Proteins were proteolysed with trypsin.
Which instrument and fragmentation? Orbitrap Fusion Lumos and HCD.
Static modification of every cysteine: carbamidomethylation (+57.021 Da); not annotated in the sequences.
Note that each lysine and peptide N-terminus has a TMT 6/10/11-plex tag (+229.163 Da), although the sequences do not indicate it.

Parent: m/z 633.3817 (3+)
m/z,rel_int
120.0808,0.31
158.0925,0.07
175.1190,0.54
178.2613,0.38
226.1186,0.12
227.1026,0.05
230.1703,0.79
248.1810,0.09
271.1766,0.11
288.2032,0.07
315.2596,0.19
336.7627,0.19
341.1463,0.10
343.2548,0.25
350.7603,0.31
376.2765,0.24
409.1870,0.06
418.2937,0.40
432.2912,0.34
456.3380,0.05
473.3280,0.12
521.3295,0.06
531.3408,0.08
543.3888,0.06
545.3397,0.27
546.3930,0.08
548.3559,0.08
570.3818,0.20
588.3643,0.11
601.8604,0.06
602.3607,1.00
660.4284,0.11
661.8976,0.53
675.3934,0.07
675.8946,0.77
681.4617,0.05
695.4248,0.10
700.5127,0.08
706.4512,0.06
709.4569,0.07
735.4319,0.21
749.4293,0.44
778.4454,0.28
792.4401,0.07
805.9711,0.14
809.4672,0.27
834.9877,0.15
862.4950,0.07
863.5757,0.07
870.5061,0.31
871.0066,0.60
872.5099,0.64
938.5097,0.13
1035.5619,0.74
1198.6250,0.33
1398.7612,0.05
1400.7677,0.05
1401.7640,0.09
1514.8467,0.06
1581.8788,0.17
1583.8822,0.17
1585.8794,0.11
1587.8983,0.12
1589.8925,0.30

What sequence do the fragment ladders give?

The precursor, m/z 633.3817 with charge state 3+, has neutral mass 1897.123 Da.

y ladder, read from the C-terminal end, beginning with water plus a proton (19.018):
y1 175.1190: +156.1012 = R
y2 288.2032: +113.0842 = L/I
y4 548.3559: +260.1527 = a gap that fits F + L/I (order open)
y5 695.4248: +147.0689 = F
y6 809.4672: +114.0424 = N
y7 938.5097: +129.0425 = E
y8 1035.5619: +97.0522 = P
y9 1198.6250: +163.0631 = Y
What is left from the last y ion to MH+: 699.51 = a gap that fits K(+229.16) + L/I, after taking off the terminal +229.16 (order open)

Starting from a proton (1.007), the b series reads from the N-terminus:
b1 343.2548: +342.2475 = L/I with the terminal +229.16
b2 700.5127: +357.2579 = K(+229.16)
b3 863.5757: +163.0630 = Y

Reading, N- to C-terminus: LKYPENF[260.1527]LR (unresolved stretches are given as masses). Read L as L or I.

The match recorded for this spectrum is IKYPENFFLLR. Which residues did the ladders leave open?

- FL: calculated 260.152, observed 260.1527
Whole peptide: calculated 1897.123 Da, measured 1897.123.

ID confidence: secure
Fragment matches:
120.0808 → immonium F
158.0925 → y1-17
175.1190 → y1
227.1026 → int. PE
230.1703 → cleaved tag
271.1766 → y2-17
288.2032 → y2
315.2596 → a1
341.1463 → int. PEN
343.2548 → b1
350.7603 → b2^2
409.1870 → int. NFF
432.2912 → b3^2
521.3295 → int. KY
545.3397 → b5^2
548.3559 → y4
602.3607 → b6^2
675.8946 → b7^2
695.4248 → y5
700.5127 → b2
749.4293 → b8^2
778.4454 → y10^2
792.4401 → y6-17
805.9711 → b9^2
809.4672 → y6
863.5757 → b3
938.5097 → y7
1035.5619 → y8
1198.6250 → y9